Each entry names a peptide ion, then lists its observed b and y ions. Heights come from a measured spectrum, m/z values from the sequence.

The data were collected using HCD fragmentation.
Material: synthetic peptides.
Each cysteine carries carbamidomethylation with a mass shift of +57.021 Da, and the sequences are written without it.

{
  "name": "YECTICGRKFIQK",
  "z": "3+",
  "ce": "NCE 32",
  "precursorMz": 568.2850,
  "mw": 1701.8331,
  "ms2": [[147.113, 0.06, "y1+"], [275.171, 0.05, "y2+"], [293.113, 0.20, "b2+"], [388.255, 0.04, "y3+"], [438.774, 0.02, "y7++"], [453.144, 0.02, "b3+"], [518.790, 0.08, "y8++"], [535.324, 0.02, "y4+"], [575.332, 0.11, "y9++"], [625.856, 0.22, "y10++"], [658.300, 0.01, "b10++"], [663.419, 0.01, "y5+"], [705.871, 1.00, "y11++"], [714.842, 0.01, "b11++"], [770.392, 0.38, "y12++"], [778.871, 0.01, "b12++"], [1036.572, 0.05, "y8+"], [1149.656, 0.02, "y9+"], [1250.704, 0.01, "y10+"]]
}

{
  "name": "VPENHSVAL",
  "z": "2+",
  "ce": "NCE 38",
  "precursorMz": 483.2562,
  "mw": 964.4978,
  "ms2": [[132.102, 1.00, "y1+"], [197.128, 0.12, "b2+"], [203.139, 0.81, "y2+"], [289.140, 0.18, "b5++"], [302.207, 0.02, "y3+"], [326.171, 0.02, "b3+"], [332.656, 0.76, "b6++"], [382.190, 0.04, "b7++"], [433.722, 0.23, "y8++"], [440.214, 0.06, "b4+"], [526.298, 0.11, "y5+"], [577.273, 0.22, "b5+"], [640.341, 0.07, "y6+"], [664.305, 0.83, "b6+"], [763.373, 0.11, "b7+"], [769.384, 0.08, "y7+"], [834.410, 0.05, "b8+"], [866.437, 0.22, "y8+"]]
}

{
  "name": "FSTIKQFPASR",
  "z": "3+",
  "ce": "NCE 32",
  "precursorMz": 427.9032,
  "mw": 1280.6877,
  "ms2": [[175.119, 0.12, "y1+"], [215.624, 0.21, "y4++"], [235.108, 0.09, "b2+"], [262.151, 0.06, "y2+"], [289.158, 0.01, "y5++"], [333.188, 0.23, "y3+"], [336.155, 0.02, "b3+"], [417.235, 0.20, "y7++"], [430.241, 1.00, "y4+"], [449.239, 0.02, "b4+"], [473.777, 0.04, "y8++"], [524.301, 0.05, "y9++"], [567.817, 0.13, "y10++"], [577.309, 0.41, "y5+"], [705.368, 0.57, "y6+"], [833.463, 0.25, "y7+"], [852.461, 0.02, "b7+"], [946.547, 0.03, "y8+"]]
}